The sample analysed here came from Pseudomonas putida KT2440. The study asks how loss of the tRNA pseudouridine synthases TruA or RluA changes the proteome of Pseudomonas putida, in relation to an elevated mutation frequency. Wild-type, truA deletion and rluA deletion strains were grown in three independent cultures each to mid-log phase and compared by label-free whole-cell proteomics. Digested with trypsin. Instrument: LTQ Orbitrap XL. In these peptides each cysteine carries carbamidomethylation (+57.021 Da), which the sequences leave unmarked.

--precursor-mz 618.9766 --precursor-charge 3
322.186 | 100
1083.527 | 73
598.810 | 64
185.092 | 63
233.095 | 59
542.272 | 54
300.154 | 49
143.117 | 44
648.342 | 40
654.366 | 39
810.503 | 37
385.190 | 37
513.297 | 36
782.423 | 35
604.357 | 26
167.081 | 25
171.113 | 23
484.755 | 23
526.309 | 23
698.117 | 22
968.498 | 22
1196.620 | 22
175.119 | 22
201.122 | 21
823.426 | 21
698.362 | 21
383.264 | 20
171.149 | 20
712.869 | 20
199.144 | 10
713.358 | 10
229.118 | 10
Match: EMGLEVIDWQQHTLR 0.70; else EMGLEVLDWQQHTLR 0.25
Measured neutral mass: 1853.908 Da
Matched peaks for the first candidate: y1 at 175.119, y4 at 526.309, y5 at 654.366, y6 at 782.423, y7 at 968.498, y7(2+) at 484.755, y8 at 1083.527, y8(2+) at 542.272, y9 at 1196.620, y9(2+) at 598.810, y10(2+) at 648.342, y11(2+) at 712.869, a2 at 233.095, internal GL-CO at 143.117, internal GL at 171.113, internal EV-CO at 201.122, internal EV at 229.118, internal GLE at 300.154